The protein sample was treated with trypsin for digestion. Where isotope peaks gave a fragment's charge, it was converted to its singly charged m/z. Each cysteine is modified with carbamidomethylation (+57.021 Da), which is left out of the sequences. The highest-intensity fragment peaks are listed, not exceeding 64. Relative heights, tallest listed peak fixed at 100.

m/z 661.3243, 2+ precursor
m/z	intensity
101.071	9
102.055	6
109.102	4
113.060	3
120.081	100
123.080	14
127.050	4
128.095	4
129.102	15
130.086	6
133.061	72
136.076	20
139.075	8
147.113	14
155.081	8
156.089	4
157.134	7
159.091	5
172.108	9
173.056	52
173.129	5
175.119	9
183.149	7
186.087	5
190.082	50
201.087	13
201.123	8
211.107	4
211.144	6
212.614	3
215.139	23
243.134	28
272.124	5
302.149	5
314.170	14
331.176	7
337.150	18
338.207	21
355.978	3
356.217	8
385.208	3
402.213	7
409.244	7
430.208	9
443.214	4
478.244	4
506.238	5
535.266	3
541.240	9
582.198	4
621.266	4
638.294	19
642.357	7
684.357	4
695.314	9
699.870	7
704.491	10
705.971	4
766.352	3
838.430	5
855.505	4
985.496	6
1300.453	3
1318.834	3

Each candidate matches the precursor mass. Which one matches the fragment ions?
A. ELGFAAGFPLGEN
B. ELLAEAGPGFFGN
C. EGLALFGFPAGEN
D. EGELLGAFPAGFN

Candidate B, ELLAEAGPGFFGN.

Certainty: 99%
Peaks accounted for:
- 133.06: y1+
- 190.08: y2+
- 337.15: y3+
- 541.24: y5+
- 638.29: y6+
- 695.31: y7+
- 766.35: y8+
- 243.13: b2+
- 356.22: b3+
- 684.36: b7+
- 838.43: b9+
- 985.50: b10+
- 173.06: y2-NH3+
- 621.27: y6-NH3+
- 338.21: b3-H2O+
- 409.24: b4-H2O+
- 102.06: a1+
- 215.14: a2+
- 155.08: int(GP)
- 201.09: int(AE)
- 272.12: int(AEA)
- 302.15: int(PGF)
- 314.17: int(LAE)
- 385.21: int(LAEA)
- 506.24: int(PGFFG)
- 120.08: imm(F)